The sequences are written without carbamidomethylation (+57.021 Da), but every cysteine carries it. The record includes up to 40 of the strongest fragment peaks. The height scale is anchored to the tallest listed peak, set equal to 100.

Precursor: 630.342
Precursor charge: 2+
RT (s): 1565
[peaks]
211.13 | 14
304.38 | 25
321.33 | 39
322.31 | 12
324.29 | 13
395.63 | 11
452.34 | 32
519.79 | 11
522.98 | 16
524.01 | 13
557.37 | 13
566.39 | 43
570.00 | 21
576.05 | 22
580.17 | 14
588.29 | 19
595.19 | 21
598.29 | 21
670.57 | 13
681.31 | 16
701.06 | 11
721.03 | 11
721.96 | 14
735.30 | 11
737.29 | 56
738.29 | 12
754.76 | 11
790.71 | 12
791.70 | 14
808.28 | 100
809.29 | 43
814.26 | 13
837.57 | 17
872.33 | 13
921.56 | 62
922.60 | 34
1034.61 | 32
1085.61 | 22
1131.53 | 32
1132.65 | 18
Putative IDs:
1. KPLIATCSVDR: very strong, 99%
Monoisotopic mass: 1258.6704 Da; Backbone bonds with an ion: 6 of 10; Neutral mass: 1258.669 Da; Stretches of unproven order: T6-D10
Peaks accounted for: 321.33 b3-H2O | 452.34 b4 | 566.39 y10^2 | 737.29 y6 | 738.29 y6 isotope | 808.28 y7 | 809.29 y7 isotope | 921.56 y8 | 922.60 y8 isotope | 1034.61 y9 | 1085.61 b10 | 1131.53 y10 | 1132.65 y10 isotope

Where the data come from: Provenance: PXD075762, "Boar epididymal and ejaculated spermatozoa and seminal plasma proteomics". Origin (species): Sus scrofa domesticus. Sample details: strain: Pietrain; material: ejaculated spermatozoa; health: mature fertile; fraction: gel band 3; extract: SDS extraction, SDS-PAGE in-gel tryptic digest. Cleaved with trypsin. Mass spectrometer LTQ Orbitrap Velos, fragmentation CID. Expect fragment mass errors of up to 0.5 m/z.